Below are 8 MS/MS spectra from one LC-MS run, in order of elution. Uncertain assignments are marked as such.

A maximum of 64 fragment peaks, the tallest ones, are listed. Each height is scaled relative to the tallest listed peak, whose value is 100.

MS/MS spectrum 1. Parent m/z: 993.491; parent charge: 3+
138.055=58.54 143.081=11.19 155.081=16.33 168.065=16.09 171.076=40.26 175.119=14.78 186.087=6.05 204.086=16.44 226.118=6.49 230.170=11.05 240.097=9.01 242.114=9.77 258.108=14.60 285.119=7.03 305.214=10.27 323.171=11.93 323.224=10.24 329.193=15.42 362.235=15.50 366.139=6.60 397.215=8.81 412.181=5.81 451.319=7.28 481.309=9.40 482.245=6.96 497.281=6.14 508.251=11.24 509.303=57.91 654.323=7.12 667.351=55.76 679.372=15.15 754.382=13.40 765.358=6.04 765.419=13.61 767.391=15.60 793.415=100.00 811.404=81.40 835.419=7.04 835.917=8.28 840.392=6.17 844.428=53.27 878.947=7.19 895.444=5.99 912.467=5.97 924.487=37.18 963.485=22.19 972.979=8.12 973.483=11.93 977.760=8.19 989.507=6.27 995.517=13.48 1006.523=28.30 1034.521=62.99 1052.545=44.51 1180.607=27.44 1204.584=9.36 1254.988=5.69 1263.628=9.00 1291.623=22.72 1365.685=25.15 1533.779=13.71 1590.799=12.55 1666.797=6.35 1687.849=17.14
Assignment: (tmtpro)-GFP(ox)GNP(ox)GAP(ox)GSPGPAGQQGAIGSP(ox)GPAGPR (prob. 0.75)
Fragment matches:
int P(ox)G-CO: 143.081
int PG: 155.081
int P(ox)G: 171.076
y1: 175.119
int GQ: 186.087
int GPA: 226.118
int P(ox)GS-H2O: 240.097
int P(ox)GA: 242.114
int P(ox)GS: 258.108
int P(ox)GN: 285.119
tag ion: 305.214
int PGPA: 323.171
y3: 329.193
b1: 362.235
int P(ox)GAP(ox)G: 412.181
a2: 481.309
y5: 497.281
int PGPAGQ: 508.251
b2: 509.303
y7: 667.351
b4: 679.372
y8: 754.382
a5: 765.419
y17^2: 767.391
b5: 793.415
y9: 811.404
y19-H2O^2: 835.419
y19-NH3^2: 835.917
y19^2: 844.428
y10: 924.487
b7: 963.485
y22^2: 972.979
y22^2 13C: 973.483
y11: 995.517
a8: 1006.523
b8: 1034.521
y12: 1052.545
y13: 1180.607
b10: 1204.584
a11: 1263.628
b11: 1291.623
y15: 1365.685
y17: 1533.779
y18: 1590.799
y19: 1687.849

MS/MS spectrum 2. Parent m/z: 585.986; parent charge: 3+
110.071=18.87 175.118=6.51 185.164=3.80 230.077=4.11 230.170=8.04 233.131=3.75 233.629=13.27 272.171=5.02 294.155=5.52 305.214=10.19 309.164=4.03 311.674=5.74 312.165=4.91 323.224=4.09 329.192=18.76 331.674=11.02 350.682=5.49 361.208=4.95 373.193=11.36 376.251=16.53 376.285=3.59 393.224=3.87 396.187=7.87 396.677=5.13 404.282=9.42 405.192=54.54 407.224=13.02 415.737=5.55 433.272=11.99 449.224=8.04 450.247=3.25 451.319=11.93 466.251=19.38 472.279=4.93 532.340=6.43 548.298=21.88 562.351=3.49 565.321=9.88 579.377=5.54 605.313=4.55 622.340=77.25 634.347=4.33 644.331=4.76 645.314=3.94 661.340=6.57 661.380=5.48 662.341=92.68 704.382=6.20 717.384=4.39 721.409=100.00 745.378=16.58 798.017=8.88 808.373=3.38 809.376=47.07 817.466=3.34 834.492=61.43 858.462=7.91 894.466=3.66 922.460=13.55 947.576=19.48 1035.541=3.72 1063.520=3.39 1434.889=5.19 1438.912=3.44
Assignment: (tmtpro)-AGN(deam)NM(ox)LLVGVHGPR (prob. 0.99)
Backbone bonds with an ion: 13 of 13; Organism: Homo sapiens
Fragment matches:
imm. H: 110.071
y1: 175.118
int N(deam)N: 230.077
y4^2: 233.629
y2: 272.171
int GVH: 294.155
tag ion: 305.214
y6^2: 311.674
y3-NH3: 312.165
y3: 329.192
y7^2: 361.208
b1: 376.251
int VGVH: 393.224
b2: 433.272
y4-NH3: 449.224
y4: 466.251
b3: 548.298
y5: 565.321
y6-NH3: 605.313
y6: 622.340
a4: 634.347
b4-H2O: 644.331
b4-NH3: 645.314
b4: 662.341
y7-NH3: 704.382
y7: 721.409
b5-CH4SO: 745.378
b5: 809.376
y8-NH3: 817.466
y8: 834.492
b6-CH4SO: 858.462
a6: 894.466
b6: 922.460
y9: 947.576
b7: 1035.541

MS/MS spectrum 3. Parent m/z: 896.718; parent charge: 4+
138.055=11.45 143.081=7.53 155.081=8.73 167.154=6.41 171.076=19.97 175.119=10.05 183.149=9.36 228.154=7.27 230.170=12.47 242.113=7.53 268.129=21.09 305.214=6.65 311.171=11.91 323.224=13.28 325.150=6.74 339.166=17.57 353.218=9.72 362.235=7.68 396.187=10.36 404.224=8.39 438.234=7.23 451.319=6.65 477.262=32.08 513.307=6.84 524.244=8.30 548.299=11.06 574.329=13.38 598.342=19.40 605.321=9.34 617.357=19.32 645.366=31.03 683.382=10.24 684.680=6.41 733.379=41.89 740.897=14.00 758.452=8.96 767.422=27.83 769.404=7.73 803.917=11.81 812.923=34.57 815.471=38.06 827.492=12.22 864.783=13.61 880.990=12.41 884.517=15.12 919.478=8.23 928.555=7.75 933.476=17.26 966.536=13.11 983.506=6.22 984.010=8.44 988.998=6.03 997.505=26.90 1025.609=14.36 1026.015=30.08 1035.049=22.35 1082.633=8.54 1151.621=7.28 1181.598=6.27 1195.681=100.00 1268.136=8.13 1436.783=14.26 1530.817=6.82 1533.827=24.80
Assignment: no confident match

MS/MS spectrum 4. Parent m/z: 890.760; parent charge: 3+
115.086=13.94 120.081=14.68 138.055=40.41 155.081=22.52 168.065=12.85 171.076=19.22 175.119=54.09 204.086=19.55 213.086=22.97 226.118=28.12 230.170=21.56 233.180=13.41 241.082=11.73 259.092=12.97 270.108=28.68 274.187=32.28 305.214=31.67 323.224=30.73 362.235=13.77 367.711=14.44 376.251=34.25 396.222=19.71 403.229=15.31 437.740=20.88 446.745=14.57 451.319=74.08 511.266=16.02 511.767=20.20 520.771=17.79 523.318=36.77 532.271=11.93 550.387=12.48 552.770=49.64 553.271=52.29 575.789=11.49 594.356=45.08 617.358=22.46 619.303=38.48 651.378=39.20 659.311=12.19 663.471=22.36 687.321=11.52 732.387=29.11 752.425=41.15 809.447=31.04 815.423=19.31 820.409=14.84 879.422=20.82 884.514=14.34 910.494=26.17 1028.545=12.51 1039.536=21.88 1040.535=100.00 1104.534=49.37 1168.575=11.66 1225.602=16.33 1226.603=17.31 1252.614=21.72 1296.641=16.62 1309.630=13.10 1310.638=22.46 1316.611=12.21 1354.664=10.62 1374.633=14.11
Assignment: (tmtpro)-AFAGTGTEEGAGPDPQM(ox)LSEEVR via the M+1 peak (prob. 0.95)
Backbone bonds with an ion: 20 of 22; Organism: Homo sapiens
Fragment matches:
imm. F: 120.081
int GP: 155.081
y1: 175.119
int PD: 213.086
int PQ: 226.118
int EE-H2O: 241.082
int EE: 259.092
int GPD: 270.108
y2: 274.187
tag ion: 305.214
b1: 376.251
y3: 403.229
y9-CH4SO^2: 520.771
b2: 523.318
y4: 532.271
y9^2: 552.770
y9^2 13C: 553.271
b3: 594.356
y5: 619.303
b4: 651.378
y12^2: 687.321
y6: 732.387
b5: 752.425
b6: 809.447
y7-CH4SO: 815.423
y7: 879.422
b7: 910.494
b8: 1039.536
y9-CH4SO: 1040.535
y9: 1104.534
b9: 1168.575
b10: 1225.602
b10 13C: 1226.603
y11-CH4SO: 1252.614
b11: 1296.641
y12-CH4SO: 1309.630
y12-CH4SO 13C: 1310.638
y11: 1316.611

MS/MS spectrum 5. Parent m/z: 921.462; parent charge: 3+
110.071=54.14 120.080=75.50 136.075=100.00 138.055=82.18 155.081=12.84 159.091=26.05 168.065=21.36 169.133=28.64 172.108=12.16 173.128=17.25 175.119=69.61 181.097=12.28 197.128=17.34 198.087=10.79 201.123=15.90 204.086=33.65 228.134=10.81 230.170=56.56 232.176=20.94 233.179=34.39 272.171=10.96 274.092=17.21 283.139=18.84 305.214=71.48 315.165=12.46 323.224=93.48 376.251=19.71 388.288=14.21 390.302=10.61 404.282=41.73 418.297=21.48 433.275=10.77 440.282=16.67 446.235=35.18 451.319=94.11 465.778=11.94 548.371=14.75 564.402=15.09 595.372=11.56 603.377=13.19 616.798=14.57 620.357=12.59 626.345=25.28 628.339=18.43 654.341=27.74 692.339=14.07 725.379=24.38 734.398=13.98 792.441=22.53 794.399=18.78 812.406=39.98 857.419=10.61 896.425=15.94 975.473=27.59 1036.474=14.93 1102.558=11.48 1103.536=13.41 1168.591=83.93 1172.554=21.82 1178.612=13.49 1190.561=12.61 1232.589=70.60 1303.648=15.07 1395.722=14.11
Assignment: (tmtpro)-FSDASYQSINIPVTQN(deam)M(ox)VPSSR (prob. 0.80); else (tmtpro)-FSDASYQSINIPVTQ(deam)NM(ox)VPSSR (prob. 0.10)
Organism: Homo sapiens
Fragment matches under the best match:
imm. F: 120.080
imm. Y: 136.075
y1: 175.119
tag ion: 305.214
int SIN: 315.165
y4: 446.235
y11^2: 616.798
a3: 626.345
y6-CH4SO: 628.339
b3: 654.341
y6: 692.339
b4: 725.379
b5-H2O: 794.399
b5: 812.406
b6: 975.473
y9: 1036.474
b7: 1103.536
y11-CH4SO: 1168.591
b8-H2O: 1172.554
b8: 1190.561
y11: 1232.589
b9: 1303.648
y13-CH4SO: 1395.722

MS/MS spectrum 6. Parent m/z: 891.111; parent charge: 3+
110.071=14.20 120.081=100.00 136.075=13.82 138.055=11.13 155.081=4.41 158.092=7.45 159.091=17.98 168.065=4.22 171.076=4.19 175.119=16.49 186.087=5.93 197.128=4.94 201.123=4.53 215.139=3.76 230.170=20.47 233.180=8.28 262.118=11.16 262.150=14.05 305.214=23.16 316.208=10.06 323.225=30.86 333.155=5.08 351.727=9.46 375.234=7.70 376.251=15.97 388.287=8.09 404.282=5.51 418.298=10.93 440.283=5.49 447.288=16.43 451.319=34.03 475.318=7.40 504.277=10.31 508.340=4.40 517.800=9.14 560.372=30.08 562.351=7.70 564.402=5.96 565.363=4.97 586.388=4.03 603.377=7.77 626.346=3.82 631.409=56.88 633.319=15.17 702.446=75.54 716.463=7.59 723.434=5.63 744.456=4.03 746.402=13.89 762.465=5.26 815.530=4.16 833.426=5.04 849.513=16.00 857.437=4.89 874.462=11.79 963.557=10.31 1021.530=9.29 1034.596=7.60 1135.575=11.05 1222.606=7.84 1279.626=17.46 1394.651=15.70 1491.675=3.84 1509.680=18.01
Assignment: (tmtpro)-AALAAFNAQN(deam)N(deam)GSNFQLEEISR (prob. 0.98)
Backbone bonds with an ion: 21 of 21; Organism: Homo sapiens
Fragment matches:
imm. F: 120.081
y1-NH3: 158.092
y1: 175.119
int NA: 186.087
int IS: 201.123
int FN: 262.118
y2: 262.150
tag ion: 305.214
int AFN: 333.155
y3: 375.234
b1: 376.251
b2: 447.288
y4: 504.277
b3: 560.372
b4: 631.409
y5: 633.319
b5: 702.446
y6: 746.402
b6: 849.513
y7-NH3: 857.437
y7: 874.462
b7: 963.557
y8: 1021.530
b8: 1034.596
y9: 1135.575
y10: 1222.606
y11: 1279.626
y12: 1394.651
y13-H2O: 1491.675
y13: 1509.680

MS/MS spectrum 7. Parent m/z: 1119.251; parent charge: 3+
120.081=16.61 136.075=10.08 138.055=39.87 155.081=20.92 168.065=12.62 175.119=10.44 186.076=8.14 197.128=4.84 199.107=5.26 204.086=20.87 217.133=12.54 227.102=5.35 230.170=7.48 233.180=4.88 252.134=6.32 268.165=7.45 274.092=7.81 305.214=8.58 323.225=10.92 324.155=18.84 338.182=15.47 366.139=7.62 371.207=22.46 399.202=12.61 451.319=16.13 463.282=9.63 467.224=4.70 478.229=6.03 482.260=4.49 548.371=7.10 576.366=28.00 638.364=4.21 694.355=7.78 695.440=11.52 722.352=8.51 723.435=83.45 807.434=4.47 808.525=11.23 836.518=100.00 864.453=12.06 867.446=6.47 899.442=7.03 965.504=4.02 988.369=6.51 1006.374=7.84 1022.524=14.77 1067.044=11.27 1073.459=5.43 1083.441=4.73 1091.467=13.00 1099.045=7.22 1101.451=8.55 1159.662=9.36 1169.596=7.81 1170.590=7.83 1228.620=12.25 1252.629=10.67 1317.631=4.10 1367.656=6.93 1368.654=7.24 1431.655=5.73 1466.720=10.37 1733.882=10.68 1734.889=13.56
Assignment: (tmtpro)-GTLFLPPEPGPFPGIVDM(ox)FGTGGGLLEYR via the M+1 peak (prob. 0.80); else (tmtpro)-GTLFLPPEPGPFP(ox)GIVDMFGTGGGLLEYR via the M+1 peak (prob. 0.15)
The doubt is over which residue is modified.
Fragment matches under the best match:
imm. F: 120.081
imm. Y: 136.075
int PG: 155.081
y1: 175.119
int PE-CO: 199.107
int PE: 227.102
int PGP: 252.134
int PGI: 268.165
tag ion: 305.214
int PPE: 324.155
y2: 338.182
int PGPF: 399.202
b2: 463.282
y3: 467.224
int PPEPG: 478.229
int PGIVD: 482.260
a3: 548.371
b3: 576.366
a4: 695.440
b4: 723.435
y7: 807.434
a5: 808.525
b5: 836.518
y8: 864.453
y17-CH4SO^2: 867.446
y17^2: 899.442
y9: 965.504
y10: 1022.524
b8: 1159.662
y11: 1169.596
y11 13C: 1170.590
y12-CH4SO: 1252.629
y13-CH4SO: 1367.656
y13-CH4SO 13C: 1368.654
y13: 1431.655
y14-CH4SO: 1466.720
y17-CH4SO: 1733.882
y17-CH4SO 13C: 1734.889

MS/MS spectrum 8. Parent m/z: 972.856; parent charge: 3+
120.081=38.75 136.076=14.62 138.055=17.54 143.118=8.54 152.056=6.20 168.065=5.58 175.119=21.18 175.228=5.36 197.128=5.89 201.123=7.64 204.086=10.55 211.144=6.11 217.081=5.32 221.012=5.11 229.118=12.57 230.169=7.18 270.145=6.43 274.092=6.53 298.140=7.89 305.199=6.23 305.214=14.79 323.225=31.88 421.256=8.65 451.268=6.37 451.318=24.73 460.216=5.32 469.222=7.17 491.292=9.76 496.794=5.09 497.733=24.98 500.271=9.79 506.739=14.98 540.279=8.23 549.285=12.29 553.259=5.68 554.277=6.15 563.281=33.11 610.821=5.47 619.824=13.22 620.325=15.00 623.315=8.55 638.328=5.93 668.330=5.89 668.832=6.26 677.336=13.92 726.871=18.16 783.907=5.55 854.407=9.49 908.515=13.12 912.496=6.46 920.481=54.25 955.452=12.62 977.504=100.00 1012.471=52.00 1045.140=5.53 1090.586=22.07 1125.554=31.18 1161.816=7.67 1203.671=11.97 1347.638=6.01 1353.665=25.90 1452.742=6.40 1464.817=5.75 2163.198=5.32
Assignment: (tmtpro)-WM(ox)SETGIIDVFLLLGPSISDVFR via the M+1 peak (prob. 0.98)
Backbone bonds with an ion: 15 of 22; Organism: Homo sapiens
Fragment matches:
imm. F: 120.081
y1: 175.119
int SI: 201.123
int SE: 217.081
int ID: 229.118
tag ion: 305.214
y3: 421.256
b1: 491.292
y5: 623.315
b2: 638.328
b4: 854.407
y8: 920.481
b5: 955.452
y9: 977.504
b6: 1012.471
y10: 1090.586
b7: 1125.554
y11: 1203.671
b9: 1353.665
b10: 1452.742

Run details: The sample comes from Homo sapiens. Digestion was done with trypsin. Instrument and fragmentation method: Orbitrap Exploris 480, HCD.